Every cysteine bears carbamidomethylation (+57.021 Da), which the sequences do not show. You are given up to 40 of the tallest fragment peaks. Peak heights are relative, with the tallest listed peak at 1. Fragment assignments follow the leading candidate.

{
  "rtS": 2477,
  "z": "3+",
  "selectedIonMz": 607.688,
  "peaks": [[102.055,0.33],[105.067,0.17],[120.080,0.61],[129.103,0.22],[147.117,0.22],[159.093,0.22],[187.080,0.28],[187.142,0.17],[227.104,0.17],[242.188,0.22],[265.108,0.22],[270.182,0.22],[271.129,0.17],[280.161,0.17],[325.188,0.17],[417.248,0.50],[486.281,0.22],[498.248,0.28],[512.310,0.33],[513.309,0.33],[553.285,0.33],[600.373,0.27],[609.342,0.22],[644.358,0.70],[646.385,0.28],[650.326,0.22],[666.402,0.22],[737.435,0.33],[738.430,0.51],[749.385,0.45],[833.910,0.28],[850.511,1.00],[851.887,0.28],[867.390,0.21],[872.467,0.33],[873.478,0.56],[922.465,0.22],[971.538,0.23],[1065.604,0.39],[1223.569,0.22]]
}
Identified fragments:
ion	m/z
b9	850.51
y6	644.36
b9-NH3++	417.25
imm E	102.06
b5	512.31
b8	737.44
y8	872.47
y9	971.54
y1-H2O	129.10
y9++	486.28
b7	666.40
b7-NH3++	325.19
Likeliest peptide: KGVNLPGALVDLPAISEK (0.90)
Chemical formula: C82H141N21O25 | Intensity explained: 37% | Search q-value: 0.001 | From protein: Pyruvate kinase (A0A1Z5L5R0) | Location: 205-222 | Observed mass: 1820.042 Da

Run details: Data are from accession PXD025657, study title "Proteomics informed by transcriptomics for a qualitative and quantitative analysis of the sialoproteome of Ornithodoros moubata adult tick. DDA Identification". The biological source of the sample is Ornithodoros moubata. Sample conditions: material: saliva; time: adult. Proteins were proteolysed with trypsin. Instrument used: TripleTOF 6600.